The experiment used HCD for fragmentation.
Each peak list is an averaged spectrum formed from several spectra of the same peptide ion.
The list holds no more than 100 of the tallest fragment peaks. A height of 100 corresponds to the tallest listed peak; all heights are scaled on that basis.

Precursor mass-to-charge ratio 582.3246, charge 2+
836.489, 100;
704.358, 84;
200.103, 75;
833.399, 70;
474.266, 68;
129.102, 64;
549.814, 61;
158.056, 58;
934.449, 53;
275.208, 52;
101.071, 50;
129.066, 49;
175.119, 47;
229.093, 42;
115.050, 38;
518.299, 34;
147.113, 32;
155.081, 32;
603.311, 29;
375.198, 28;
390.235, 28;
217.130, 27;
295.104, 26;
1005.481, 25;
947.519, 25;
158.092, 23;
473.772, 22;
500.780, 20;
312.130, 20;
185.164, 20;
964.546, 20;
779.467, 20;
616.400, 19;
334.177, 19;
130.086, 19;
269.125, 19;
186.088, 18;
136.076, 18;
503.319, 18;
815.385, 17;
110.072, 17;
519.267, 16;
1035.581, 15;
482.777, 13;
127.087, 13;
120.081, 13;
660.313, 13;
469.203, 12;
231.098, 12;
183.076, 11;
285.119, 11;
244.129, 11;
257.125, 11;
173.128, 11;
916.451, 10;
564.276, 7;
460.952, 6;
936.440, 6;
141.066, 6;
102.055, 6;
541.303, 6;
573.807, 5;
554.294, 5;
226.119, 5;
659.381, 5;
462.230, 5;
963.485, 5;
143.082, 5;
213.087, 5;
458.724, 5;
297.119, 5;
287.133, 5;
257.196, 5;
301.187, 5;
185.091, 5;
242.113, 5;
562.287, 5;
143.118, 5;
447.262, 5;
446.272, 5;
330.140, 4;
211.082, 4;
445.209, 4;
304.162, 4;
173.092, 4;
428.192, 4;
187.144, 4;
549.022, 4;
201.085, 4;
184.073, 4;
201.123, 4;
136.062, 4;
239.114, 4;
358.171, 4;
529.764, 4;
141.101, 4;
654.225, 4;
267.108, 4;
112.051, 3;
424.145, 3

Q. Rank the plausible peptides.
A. GAAQGYLIDKK, 99%

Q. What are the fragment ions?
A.
| m/z | ion |
|---|---|
| 101.071 | a2 |
| 129.066 | b2 |
| 129.102 | y1-H2O |
| 130.086 | y1-NH3 |
| 136.076 | Y immonium |
| 147.113 | y1 |
| 200.103 | b3 |
| 257.125 | int(AQG) |
| 257.196 | y2-H2O |
| 275.208 | y2 |
| 334.177 | int(GYL) |
| 390.235 | y3 |
| 447.262 | int(GYLI) |
| 462.230 | int(QGYL) |
| 473.772 | y8-H2O 2+ |
| 474.266 | y8-NH3 2+ |
| 482.777 | y8 2+ |
| 503.319 | y4 |
| 518.299 | y9 2+ |
| 573.807 | precursor-NH3 2+ |
| 616.400 | y5 |
| 779.467 | y6 |
| 836.489 | y7 |
| 947.519 | y8-NH3 |
| 964.546 | y8 |
| 1035.581 | y9 |

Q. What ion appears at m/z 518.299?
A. It is y9 2+ at m/z 518.299: the last 9 residues (AQGYLIDKK), charge 2+.

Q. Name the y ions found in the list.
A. y1, y2, y3, y4, y5, y6, y7, y8 and y9.

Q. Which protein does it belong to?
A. Glycine betaine/proline betaine-binding periplasmic protein (proX, P0AFM2), residues 112 to 122.